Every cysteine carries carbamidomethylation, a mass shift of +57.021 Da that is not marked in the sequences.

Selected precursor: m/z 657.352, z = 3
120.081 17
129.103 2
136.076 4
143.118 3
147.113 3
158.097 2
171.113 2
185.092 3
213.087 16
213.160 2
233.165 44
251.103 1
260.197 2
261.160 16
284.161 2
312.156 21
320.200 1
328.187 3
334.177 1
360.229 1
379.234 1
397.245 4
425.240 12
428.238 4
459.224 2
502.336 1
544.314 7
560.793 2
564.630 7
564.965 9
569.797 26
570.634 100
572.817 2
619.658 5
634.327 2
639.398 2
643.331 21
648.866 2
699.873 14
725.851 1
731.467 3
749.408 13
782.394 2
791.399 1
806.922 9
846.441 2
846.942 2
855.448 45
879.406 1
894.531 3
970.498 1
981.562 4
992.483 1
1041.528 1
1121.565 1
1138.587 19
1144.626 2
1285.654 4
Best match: LFPDVLFPADSEHNKLK (very strong, 99%)
Mods: none | Formula: C92H140N22O26 | Calculated monoisotopic mass: 1969.0309 Da | Intensity explained: 87% | Cleavages seen: 14 of 16 | Observed mass: 1969.034 Da | Order not fixed by the main ion series: S11-E12, N14-K15
Explained peaks:
570.634	y15^3
855.448	y15^2
233.165	a2
569.797	y10^2
643.331	y11^2
312.156	int PDV
1138.587	y10
120.081	imm F
213.087	int PD
261.160	b2
699.873	y12^2
749.408	y13^2
425.240	int PDVL
806.922	y14^2
619.658	y16^3
1285.654	y11
428.238	y7^2
185.092	int PD-CO
328.187	int DVL
147.113	y1
129.103	y1-H2O
846.942	y15-NH3^2
560.793	y10-H2O^2
634.327	y11-H2O^2
639.398	y5
260.197	y2
459.224	int FPDV
213.160	int VL
846.441	y15-H2O^2
502.336	y4
970.498	y8
1041.528	y9
320.200	y5^2
360.229	int VLF
725.851	b13-H2O^2
1121.565	y10-NH3

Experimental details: Sample conditions: run type: standard. Which fragmentation method? HCD. Material: synthetic peptides.